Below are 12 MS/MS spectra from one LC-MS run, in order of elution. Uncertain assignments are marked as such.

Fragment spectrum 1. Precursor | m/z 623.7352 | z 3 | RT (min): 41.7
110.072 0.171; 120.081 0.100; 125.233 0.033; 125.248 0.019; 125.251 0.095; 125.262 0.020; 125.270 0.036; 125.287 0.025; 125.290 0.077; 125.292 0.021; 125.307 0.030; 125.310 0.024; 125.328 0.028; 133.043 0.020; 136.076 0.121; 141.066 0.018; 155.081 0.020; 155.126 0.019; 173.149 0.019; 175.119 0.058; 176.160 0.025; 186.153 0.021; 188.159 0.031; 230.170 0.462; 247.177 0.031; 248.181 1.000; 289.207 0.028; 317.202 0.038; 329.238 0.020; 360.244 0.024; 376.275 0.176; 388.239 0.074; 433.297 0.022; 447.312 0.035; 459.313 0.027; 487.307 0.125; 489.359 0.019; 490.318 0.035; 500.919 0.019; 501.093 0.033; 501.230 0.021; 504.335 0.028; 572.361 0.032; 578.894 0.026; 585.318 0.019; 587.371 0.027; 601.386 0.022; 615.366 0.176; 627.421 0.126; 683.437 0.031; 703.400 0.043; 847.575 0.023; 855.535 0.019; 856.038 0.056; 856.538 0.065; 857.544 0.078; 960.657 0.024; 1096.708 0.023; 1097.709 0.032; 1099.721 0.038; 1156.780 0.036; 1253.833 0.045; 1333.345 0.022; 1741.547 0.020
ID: (tmt)-SAVQPPVLNK(tmt)K(tmt) at M+1
Confidence: secure
Modifications: a TMT 6/10/11-plex tag on the N-terminus, a TMT 6/10/11-plex tag on K10 and a TMT 6/10/11-plex tag on K11
Molecular formula: C77[13C]12H153N18[15N]3O21
Bonds covered: 8 of 10
Protein's organism: Gadus morhua
Stretches of unproven order: P6-V7, N9-K10
Peak identities:
376.28 y1 +K(tmt)
847.58 y3 +NK(tmt)
960.66 y4 +L
1156.78 y6 +PV
578.89 y6^2
1253.83 y7 +P
627.42 y7^2
317.20 b1 +(tmt)-S
388.24 b2 +A
487.31 b3 +V
615.37 b4 +Q
289.21 a1
360.24 a2
459.31 a3
587.37 a4
230.17 cleaved tag

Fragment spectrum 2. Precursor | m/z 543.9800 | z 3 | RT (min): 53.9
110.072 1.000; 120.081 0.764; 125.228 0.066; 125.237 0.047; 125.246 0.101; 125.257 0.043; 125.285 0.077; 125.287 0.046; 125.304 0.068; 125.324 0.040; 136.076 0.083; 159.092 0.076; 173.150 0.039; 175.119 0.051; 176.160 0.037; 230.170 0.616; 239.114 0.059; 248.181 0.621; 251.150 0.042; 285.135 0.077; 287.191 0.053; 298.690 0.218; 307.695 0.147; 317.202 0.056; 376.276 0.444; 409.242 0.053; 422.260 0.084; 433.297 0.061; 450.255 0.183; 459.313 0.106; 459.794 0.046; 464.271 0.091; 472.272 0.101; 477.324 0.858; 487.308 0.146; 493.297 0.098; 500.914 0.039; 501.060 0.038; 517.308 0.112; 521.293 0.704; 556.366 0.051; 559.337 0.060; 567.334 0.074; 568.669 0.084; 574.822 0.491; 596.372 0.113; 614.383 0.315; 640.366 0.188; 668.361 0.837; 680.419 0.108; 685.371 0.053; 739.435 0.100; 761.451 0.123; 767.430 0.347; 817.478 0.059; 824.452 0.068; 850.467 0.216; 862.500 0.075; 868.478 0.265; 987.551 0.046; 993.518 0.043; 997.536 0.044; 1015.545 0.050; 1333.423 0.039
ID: (tmt)-GYAFVTFHTK(tmt) at M+1
Confidence: secure
Modifications: a TMT 6/10/11-plex tag on the N-terminus and a TMT 6/10/11-plex tag on K10
Molecular formula: C73[13C]8H119N15[15N]2O18
Bonds covered: 9 of 9
Protein's organism: Gadus morhua
Stretches of unproven order: none
Peak identities:
376.28 y1 +K(tmt)
477.32 y2 +T
614.38 y3 +H
307.70 y3^2
761.45 y4 +F
862.50 y5 +T
287.19 b1 +(tmt)-G
450.26 b2 +Y
521.29 b3 +A
668.36 b4 +F
767.43 b5 +V
868.48 b6 +T
1015.55 b7 +F
459.31 y2-H2O
596.37 y3-H2O
298.69 y3-H2O^2
850.47 b6-H2O
997.54 b7-H2O
422.26 a2
493.30 a3
640.37 a4
739.44 a5
987.55 a7
239.11 internal HT
285.14 internal FH
110.07 imm H
120.08 imm F
136.08 imm Y
230.17 cleaved tag

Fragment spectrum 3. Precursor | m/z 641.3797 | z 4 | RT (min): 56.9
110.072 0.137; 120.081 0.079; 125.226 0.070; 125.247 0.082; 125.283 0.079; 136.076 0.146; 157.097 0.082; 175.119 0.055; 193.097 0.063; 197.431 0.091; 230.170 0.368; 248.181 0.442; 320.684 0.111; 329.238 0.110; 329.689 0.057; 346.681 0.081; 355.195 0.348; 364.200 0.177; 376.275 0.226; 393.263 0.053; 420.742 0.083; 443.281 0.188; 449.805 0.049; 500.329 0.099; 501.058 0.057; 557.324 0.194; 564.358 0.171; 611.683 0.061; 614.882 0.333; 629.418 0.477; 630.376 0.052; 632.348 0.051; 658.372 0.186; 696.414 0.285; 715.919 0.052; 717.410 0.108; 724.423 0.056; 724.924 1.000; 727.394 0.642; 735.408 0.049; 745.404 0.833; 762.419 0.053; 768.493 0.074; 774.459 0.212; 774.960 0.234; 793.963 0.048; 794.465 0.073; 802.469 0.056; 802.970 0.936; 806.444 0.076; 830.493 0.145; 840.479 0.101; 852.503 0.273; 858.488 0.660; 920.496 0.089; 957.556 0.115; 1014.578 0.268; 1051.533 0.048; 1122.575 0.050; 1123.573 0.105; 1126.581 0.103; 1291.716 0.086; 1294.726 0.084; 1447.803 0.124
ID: (tmt)-VNNTSLVGVGYTQTLRPGVK(tmt) at M+1
Confidence: secure
Modifications: a TMT 6/10/11-plex tag on the N-terminus and a TMT 6/10/11-plex tag on K20
Molecular formula: C108[13C]8H195N29[15N]2O33
Bonds covered: 17 of 19
Protein's organism: Gadus morhua
Stretches of unproven order: P17-V19
Peak identities:
376.28 y1 +K(tmt)
629.42 y4 +PGV
393.26 y5^2 +R
449.81 y6^2 +L
500.33 y7^2 +T
564.36 y8^2 +Q
614.88 y9^2 +T
696.41 y10^2 +Y
724.92 y11^2 +G
774.46 y12^2 +V
802.97 y13^2 +G
852.50 y14^2 +V
329.24 b1 +(tmt)-V
443.28 b2 +N
557.32 b3 +N
658.37 b4 +T
745.40 b5 +S
858.49 b6 +L
957.56 b7 +V
1014.58 b8 +G
768.49 y5-NH3
715.92 y11-H2O^2
793.96 y13-H2O^2
727.39 b5-H2O
840.48 b6-H2O
630.38 a4
717.41 a5
830.49 a6
157.10 internal VG
136.08 imm Y
230.17 cleaved tag
774.96 y12^2+i
794.47 y13-H2O^2+i

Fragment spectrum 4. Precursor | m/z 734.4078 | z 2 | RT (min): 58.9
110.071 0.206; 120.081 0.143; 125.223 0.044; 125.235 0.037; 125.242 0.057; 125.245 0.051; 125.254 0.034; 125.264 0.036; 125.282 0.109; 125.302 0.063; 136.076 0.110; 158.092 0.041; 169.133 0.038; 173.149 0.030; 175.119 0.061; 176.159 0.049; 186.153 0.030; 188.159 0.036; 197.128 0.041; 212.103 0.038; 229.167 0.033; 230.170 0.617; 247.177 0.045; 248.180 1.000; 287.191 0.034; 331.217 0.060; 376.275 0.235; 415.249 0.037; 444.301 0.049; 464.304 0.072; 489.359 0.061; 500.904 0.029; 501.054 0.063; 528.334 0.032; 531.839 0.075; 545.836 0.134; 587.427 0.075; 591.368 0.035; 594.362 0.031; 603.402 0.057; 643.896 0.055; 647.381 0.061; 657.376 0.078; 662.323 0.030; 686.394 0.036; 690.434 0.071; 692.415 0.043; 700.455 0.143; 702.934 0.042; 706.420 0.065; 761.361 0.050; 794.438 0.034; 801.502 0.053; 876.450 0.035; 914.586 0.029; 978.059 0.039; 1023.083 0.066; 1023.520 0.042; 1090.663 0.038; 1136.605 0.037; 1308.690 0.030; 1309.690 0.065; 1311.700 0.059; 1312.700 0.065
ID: (tmt)-TLFTLGQSAGSR at M+1
Confidence: favoured
Peak identities:
175.12 y1 +R
662.32 y7
876.45 y9 +TL
1023.52 y10 +F
1136.61 y11 +L
331.22 b1 +(tmt)-T
444.30 b2 +L
591.37 b3 +F
692.42 b4 +T
158.09 y1-NH3
120.08 imm F
230.17 cleaved tag

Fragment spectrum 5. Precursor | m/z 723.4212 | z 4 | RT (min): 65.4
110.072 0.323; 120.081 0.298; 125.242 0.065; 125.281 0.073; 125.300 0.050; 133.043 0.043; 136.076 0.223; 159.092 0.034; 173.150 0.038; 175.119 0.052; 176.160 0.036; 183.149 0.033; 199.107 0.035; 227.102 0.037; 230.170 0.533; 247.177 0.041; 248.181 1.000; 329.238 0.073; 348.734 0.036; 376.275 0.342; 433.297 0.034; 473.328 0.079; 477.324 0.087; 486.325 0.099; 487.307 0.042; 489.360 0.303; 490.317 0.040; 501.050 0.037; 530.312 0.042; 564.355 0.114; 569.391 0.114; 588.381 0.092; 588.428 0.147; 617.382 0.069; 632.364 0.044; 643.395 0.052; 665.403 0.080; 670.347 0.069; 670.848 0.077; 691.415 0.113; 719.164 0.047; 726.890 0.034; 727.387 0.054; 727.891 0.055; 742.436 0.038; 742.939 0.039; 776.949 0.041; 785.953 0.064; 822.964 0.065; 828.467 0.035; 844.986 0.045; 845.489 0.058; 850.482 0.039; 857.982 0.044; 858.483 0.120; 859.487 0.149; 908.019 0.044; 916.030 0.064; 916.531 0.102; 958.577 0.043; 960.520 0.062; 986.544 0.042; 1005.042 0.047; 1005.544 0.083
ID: (tmt)-VWVK(tmt)PGTEQSFLYGNHVLK(tmt) at M+1
Confidence: secure
Modifications: a TMT 6/10/11-plex tag on the N-terminus, a TMT 6/10/11-plex tag on K4 and a TMT 6/10/11-plex tag on K19
Molecular formula: C128[13C]12H216N29[15N]3O33
Bonds covered: 9 of 18
Protein's organism: Gadus morhua
Stretches of unproven order: W2-K4, P5-Q9, Y13-H16
Peak identities:
376.28 y1 +K(tmt)
489.36 y2 +L
588.43 y3 +V
530.31 y7^2
329.24 b1 +(tmt)-V
486.33 b4^2 +WVK(tmt)
742.44 b9^2
785.95 b10^2 +S
859.49 b11^2 +F
916.03 b12^2 +L
477.32 b4-H2O^2
776.95 b10-H2O^2
850.48 b11-H2O^2
110.07 imm H
120.08 imm F
136.08 imm Y
159.09 imm W
230.17 cleaved tag
742.94 b9^2+i
916.53 b12^2+i

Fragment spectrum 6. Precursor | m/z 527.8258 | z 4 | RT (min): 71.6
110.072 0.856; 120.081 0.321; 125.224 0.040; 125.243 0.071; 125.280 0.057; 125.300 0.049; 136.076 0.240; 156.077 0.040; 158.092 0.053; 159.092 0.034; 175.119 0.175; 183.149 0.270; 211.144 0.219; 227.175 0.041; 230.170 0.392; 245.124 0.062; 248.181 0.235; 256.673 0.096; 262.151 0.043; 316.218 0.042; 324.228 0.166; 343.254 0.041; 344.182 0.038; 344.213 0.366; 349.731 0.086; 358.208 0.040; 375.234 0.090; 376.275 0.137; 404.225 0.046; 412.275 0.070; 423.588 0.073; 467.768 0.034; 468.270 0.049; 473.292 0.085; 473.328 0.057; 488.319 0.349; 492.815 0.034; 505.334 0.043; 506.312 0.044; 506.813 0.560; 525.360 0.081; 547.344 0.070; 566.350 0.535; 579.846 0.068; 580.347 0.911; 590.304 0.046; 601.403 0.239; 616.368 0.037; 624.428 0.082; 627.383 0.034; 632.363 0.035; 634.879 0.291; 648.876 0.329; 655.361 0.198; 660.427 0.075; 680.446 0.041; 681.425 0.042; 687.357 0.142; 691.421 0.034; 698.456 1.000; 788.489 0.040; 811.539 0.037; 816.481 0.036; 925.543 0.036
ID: (tmt)-NPVDK(tmt)FHIPLLLSR at M+1
Confidence: secure
Modifications: a TMT 6/10/11-plex tag on the N-terminus and a TMT 6/10/11-plex tag on K5
Molecular formula: C93[13C]8H165N23[15N]2O23
Bonds covered: 11 of 13
Stretches of unproven order: P2-D4
Peak identities:
175.12 y1 +R
262.15 y2 +S
375.23 y3 +L
488.32 y4 +L
601.40 y5 +L
698.46 y6 +P
349.73 y6^2
811.54 y7 +I
344.21 b1 +(tmt)-N
655.36 b4 +PVD
506.81 b5^2 +K(tmt)
580.35 b6^2 +F
648.88 b7^2 +H
158.09 y1-NH3
245.12 y2-NH3
358.21 y3-NH3
680.45 y6-H2O
681.43 y6-NH3
316.22 a1
183.15 internal IP-CO
211.14 internal IP
227.18 internal LL
324.23 internal IPL
473.29 internal DK(tmt)
505.33 internal K(tmt)F
816.48 internal PVDK(tmt)F
110.07 imm H
120.08 imm F
230.17 cleaved tag

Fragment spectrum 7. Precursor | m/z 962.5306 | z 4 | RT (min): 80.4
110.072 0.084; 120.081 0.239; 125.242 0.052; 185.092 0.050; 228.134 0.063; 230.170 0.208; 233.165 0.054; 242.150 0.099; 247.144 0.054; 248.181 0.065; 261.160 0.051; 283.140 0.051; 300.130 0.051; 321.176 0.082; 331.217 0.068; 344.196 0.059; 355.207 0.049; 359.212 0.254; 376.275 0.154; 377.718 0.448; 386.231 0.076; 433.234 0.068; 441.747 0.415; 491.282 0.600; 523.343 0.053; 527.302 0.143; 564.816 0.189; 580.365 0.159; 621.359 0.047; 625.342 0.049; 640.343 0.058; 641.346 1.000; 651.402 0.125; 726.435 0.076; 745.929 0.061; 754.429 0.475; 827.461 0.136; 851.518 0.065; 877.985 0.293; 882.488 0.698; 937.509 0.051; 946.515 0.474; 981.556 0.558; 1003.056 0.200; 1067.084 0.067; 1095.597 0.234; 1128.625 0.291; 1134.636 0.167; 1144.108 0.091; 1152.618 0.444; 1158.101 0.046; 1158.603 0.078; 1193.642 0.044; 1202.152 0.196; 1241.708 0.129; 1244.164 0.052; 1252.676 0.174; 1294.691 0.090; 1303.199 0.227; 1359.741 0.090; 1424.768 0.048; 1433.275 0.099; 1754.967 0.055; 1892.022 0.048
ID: (tmt)-EPANIQVFLTTVNGQIHTYTVRPGETVAGFK(tmt) at M+1
Confidence: secure
Modifications: a TMT 6/10/11-plex tag on the N-terminus and a TMT 6/10/11-plex tag on K31
Molecular formula: C169[13C]8H279N43[15N]2O50
Bonds covered: 24 of 30
Protein's organism: Gadus morhua
Stretches of unproven order: P2-A3, T20-R22, P23-E25, T26-V27
Peak identities:
376.28 y1 +K(tmt)
523.34 y2 +F
580.37 y3 +G
651.40 y4 +A
851.52 y6 +TV
1134.64 y9 +PGE
745.93 y12^2 +TVR
827.46 y13^2 +Y
1754.97 y14 +T
877.99 y14^2
1892.02 y15 +H
946.52 y15^2
1003.06 y16^2 +I
1067.08 y17^2 +Q
1095.60 y18^2 +G
1152.62 y19^2 +N
1202.15 y20^2 +V
1252.68 y21^2 +T
1303.20 y22^2 +T
1359.74 y23^2 +L
1433.28 y24^2 +F
359.21 b1 +(tmt)-E
527.30 b3 +PA
641.35 b4 +N
754.43 b5 +I
882.49 b6 +Q
981.56 b7 +V
1128.63 b8 +F
1241.71 b9 +L
937.51 y15-H2O^2
1144.11 y19-NH3^2
1193.64 y20-NH3^2
1244.16 y21-NH3^2
1294.69 y22-NH3^2
1424.77 b24-H2O^2
331.22 a1
726.44 a5
228.13 internal NI
233.17 internal FL-CO
242.15 internal IQ
247.14 internal VF
261.16 internal FL
283.14 internal PAN
300.13 internal NGQ
110.07 imm H
120.08 imm F
230.17 cleaved tag

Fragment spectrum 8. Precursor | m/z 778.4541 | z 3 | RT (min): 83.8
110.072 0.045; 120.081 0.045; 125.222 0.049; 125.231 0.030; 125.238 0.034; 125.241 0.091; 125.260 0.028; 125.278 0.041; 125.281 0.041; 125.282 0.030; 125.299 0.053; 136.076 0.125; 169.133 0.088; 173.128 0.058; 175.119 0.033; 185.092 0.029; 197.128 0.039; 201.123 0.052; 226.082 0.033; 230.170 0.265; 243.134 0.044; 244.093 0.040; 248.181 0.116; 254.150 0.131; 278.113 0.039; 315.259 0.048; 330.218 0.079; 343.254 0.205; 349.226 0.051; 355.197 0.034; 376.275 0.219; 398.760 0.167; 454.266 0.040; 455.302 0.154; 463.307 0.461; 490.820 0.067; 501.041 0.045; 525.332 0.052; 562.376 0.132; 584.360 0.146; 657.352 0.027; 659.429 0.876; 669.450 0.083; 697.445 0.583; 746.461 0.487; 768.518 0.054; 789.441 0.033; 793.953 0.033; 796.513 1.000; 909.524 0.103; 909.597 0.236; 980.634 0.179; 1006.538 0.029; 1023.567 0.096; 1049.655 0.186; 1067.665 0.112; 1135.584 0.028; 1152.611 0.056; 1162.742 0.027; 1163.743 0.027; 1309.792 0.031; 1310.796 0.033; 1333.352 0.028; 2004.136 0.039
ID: (tmt)-LPSGLVIASLENYSPVSK(tmt) at M+1
Confidence: secure
Modifications: a TMT 6/10/11-plex tag on the N-terminus and a TMT 6/10/11-plex tag on K18
Molecular formula: C101[13C]8H180N22[15N]2O31
Bonds covered: 15 of 17
Protein's organism: Gadus morhua
Stretches of unproven order: P2-G4
Peak identities:
376.28 y1 +K(tmt)
463.31 y2 +S
562.38 y3 +V
659.43 y4 +P
330.22 y4^2
746.46 y5 +S
909.52 y6 +Y
1023.57 y7 +N
1152.61 y8 +E
343.25 b1 +(tmt)-L
584.36 b4 +PSG
697.45 b5 +L
796.51 b6 +V
909.60 b7 +I
980.63 b8 +A
1067.67 b9 +S
1309.79 b11 +LE
1006.54 y7-NH3
1135.58 y8-NH3
1049.66 b9-H2O
1162.74 b10-H2O
315.26 a1
669.45 a5
768.52 a6
169.13 internal PV-CO
173.13 internal SL-CO
185.09 internal PS
197.13 internal PV
201.12 internal SL
226.08 internal EN-H2O
243.13 internal LE
244.09 internal EN
278.11 internal NY
355.20 internal PSGL
454.27 internal PSGLV
136.08 imm Y
230.17 cleaved tag
1163.74 b10-H2O+i
1310.80 b11+i

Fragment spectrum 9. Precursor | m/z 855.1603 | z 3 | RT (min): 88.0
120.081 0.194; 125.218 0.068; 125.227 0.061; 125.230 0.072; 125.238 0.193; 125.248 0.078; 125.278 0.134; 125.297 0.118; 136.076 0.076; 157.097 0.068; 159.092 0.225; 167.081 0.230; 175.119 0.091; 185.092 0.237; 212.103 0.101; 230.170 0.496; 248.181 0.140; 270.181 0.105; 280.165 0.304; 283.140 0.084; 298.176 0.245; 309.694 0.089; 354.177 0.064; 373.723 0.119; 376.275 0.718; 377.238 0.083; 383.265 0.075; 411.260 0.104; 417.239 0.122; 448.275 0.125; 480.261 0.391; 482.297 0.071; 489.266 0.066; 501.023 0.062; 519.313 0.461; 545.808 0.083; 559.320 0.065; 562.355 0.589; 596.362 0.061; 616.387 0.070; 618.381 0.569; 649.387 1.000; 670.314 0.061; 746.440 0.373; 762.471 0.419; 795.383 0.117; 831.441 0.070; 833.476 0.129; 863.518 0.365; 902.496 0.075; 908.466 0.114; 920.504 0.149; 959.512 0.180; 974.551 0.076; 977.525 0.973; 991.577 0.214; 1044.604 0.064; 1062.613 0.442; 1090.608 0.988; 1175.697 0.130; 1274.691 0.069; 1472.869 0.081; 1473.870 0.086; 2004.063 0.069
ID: (tmt)-FAAVQSSGLPSILAQTISWK(tmt) at M+1
Confidence: secure
Modifications: a TMT 6/10/11-plex tag on the N-terminus and a TMT 6/10/11-plex tag on K20
Molecular formula: C113[13C]8H194N26[15N]2O32
Bonds covered: 18 of 19
Protein's organism: Gadus morhua
Stretches of unproven order: P10-S11
Peak identities:
376.28 y1 +K(tmt)
562.36 y2 +W
649.39 y3 +S
762.47 y4 +I
863.52 y5 +T
991.58 y6 +Q
1062.61 y7 +A
1175.70 y8 +L
1472.87 y11 +PSI
377.24 b1 +(tmt)-F
448.28 b2 +A
519.31 b3 +A
618.38 b4 +V
746.44 b5 +Q
833.48 b6 +S
920.50 b7 +S
977.53 b8 +G
1090.61 b9 +L
1274.69 b11 +PS
974.55 y6-NH3
1044.60 y7-H2O
902.50 b7-H2O
959.51 b8-H2O
157.10 internal PS-CO
167.08 internal PS-H2O
185.09 internal PS
280.17 internal LPS-H2O
298.18 internal LPS
411.26 internal LPSI
482.30 internal PSILA
120.08 imm F
159.09 imm W
230.17 cleaved tag
1473.87 y11+i

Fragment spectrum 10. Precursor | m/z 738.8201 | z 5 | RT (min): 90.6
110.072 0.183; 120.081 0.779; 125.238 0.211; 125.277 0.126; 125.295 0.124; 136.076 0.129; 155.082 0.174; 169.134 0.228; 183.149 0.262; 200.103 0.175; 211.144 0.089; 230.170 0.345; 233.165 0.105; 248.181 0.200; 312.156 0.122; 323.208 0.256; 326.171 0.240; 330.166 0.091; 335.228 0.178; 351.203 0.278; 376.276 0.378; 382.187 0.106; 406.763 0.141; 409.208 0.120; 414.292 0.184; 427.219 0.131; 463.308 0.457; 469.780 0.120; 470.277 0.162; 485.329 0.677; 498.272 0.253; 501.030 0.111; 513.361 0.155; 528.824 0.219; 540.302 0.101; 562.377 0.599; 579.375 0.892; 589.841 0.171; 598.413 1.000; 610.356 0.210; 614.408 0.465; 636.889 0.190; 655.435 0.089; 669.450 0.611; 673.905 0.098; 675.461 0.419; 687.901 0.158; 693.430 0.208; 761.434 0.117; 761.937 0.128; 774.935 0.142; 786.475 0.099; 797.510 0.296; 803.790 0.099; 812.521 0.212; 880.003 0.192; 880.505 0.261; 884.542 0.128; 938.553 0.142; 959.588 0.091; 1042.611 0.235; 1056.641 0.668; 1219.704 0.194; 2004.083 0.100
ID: (tmt)-ALAIAQSGTPGPVFIEFPIDTLYPFHLVSK(tmt) at M+3
Confidence: secure
Modifications: a TMT 6/10/11-plex tag on the N-terminus and a TMT 6/10/11-plex tag on K30
Molecular formula: C171[13C]8H274N36[15N]2O45
Bonds covered: 17 of 29
Protein's organism: Gadus morhua
Stretches of unproven order: A1-L2, G8-T9, P10-F17, P18-I19, D20-L22
Peak identities:
376.28 y1 +K(tmt)
463.31 y2 +S
562.38 y3 +V
675.46 y4 +L
812.52 y5 +H
406.76 y5^2
959.59 y6 +F
1056.64 y7 +P
528.82 y7^2
1219.70 y8 +Y
610.36 y8^2
774.94 y11^2 +DTL
880.00 y13^2 +PI
414.29 b2 +(tmt)-AL
485.33 b3 +A
598.41 b4 +I
669.45 b5 +A
797.51 b6 +Q
884.54 b7 +S
1042.61 b9 +GT
155.08 internal PG
183.15 internal PI-CO
200.10 internal AQ
211.14 internal PI
312.16 internal IDT-H2O
326.17 internal PID
330.17 internal IDT
351.20 internal PGPV
382.19 internal PFH
427.22 internal PIDT
498.27 internal PGPVF
540.30 internal PIDTL
110.07 imm H
120.08 imm F
136.08 imm Y
230.17 cleaved tag
880.51 y13^2+i

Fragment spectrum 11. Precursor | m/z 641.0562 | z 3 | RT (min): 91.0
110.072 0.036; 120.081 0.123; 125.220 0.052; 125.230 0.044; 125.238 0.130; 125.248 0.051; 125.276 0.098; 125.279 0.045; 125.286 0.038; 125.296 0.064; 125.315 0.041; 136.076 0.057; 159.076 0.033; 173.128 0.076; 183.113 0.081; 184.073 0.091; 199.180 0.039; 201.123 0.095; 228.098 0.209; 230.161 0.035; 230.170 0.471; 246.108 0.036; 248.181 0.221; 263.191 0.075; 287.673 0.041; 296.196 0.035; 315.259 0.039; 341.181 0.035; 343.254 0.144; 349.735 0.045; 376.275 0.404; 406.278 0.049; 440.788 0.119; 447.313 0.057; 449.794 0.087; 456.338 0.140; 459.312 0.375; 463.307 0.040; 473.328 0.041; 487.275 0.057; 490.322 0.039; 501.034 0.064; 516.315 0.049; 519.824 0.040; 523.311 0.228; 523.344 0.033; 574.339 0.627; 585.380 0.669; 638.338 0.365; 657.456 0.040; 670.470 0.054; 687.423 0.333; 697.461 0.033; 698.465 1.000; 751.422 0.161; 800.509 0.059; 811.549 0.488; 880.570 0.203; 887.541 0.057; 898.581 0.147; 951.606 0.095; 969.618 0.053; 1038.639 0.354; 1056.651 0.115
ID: (tmt)-LIELLSASLLDM(ox)K(tmt) at M+1
Confidence: secure
Modifications: a TMT 6/10/11-plex tag on the N-terminus, oxidation on M12 and a TMT 6/10/11-plex tag on K13
Molecular formula: C81[13C]8H156N16[15N]2O25S
Bonds covered: 12 of 12
Protein's organism: Gadus morhua
Stretches of unproven order: none
Peak identities:
376.28 y1 +K(tmt)
523.31 y2 +M(ox)
638.34 y3 +D
751.42 y4 +L
343.25 b1 +(tmt)-L
456.34 b2 +I
585.38 b3 +E
698.47 b4 +L
811.55 b5 +L
898.58 b6 +S
969.62 b7 +A
1056.65 b8 +S
459.31 y2-CH4SO
574.34 y3-CH4SO
687.42 y4-CH4SO
800.51 y5-CH4SO
887.54 y6-CH4SO
880.57 b6-H2O
951.61 b7-H2O
1038.64 b8-H2O
315.26 a1
670.47 a4
159.08 internal SA
173.13 internal LS-CO
183.11 internal LS-H2O
201.12 internal LS
228.10 internal SAS-H2O
246.11 internal SAS
230.17 cleaved tag

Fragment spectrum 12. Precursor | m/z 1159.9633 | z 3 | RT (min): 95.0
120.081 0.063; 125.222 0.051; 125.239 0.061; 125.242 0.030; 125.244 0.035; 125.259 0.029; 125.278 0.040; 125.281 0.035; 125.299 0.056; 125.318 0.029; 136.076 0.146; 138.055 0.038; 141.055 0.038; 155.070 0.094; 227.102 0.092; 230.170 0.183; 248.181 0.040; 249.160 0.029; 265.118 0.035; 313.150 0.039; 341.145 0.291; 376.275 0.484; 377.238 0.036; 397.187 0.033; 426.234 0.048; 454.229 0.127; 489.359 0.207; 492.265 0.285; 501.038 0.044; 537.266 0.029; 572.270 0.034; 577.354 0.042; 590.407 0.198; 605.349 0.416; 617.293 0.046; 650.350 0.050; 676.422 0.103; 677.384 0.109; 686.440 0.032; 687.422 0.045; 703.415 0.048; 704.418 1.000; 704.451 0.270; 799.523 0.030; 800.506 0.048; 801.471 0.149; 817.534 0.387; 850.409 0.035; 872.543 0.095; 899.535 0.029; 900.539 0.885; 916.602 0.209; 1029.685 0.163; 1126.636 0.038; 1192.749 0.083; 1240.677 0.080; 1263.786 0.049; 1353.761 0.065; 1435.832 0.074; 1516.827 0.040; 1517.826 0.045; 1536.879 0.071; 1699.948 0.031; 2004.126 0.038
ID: (tmt)-FDLVPVPENLYGGFYTGDAYLVLNTIK(tmt) at M+1
Confidence: secure
Modifications: a TMT 6/10/11-plex tag on the N-terminus and a TMT 6/10/11-plex tag on K27
Molecular formula: C160[13C]8H252N32[15N]2O45
Bonds covered: 22 of 26
Protein's organism: Gadus morhua
Stretches of unproven order: P7-E8, G12-F14, G17-D18
Peak identities:
376.28 y1 +K(tmt)
489.36 y2 +I
590.41 y3 +T
704.45 y4 +N
817.53 y5 +L
916.60 y6 +V
1029.69 y7 +L
1192.75 y8 +Y
1263.79 y9 +A
1435.83 y11 +GD
1536.88 y12 +T
1699.95 y13 +Y
377.24 b1 +(tmt)-F
492.27 b2 +D
605.35 b3 +L
704.42 b4 +V
801.47 b5 +P
900.54 b6 +V
1126.64 b8 +PE
1240.68 b9 +N
1353.76 b10 +L
1516.83 b11 +Y
686.44 y4-H2O
687.42 y4-NH3
799.52 y5-H2O
800.51 y5-NH3
577.35 a3
676.42 a4
872.54 a6
227.10 internal PE
265.12 internal YT
341.15 internal PEN
454.23 internal PENL
537.27 internal PVPEN
617.29 internal PENLY
650.35 internal PVPENL
120.08 imm F
136.08 imm Y
230.17 cleaved tag
1517.83 b11+i

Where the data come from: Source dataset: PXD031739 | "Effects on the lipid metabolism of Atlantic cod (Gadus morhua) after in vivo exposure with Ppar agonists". This sample is of Gadus morhua origin. Juvenile male Atlantic cod were injected with the Ppar agonists WY-14,643 or GW501516 at low and high dose, or with solvent control. Liver proteomics with TMT 10-plex labelling was used to study effects on lipid metabolism. Sample details: material: liver. The sample was digested using trypsin. Fragmentation was carried out by HCD, with Q Exactive as the instrument.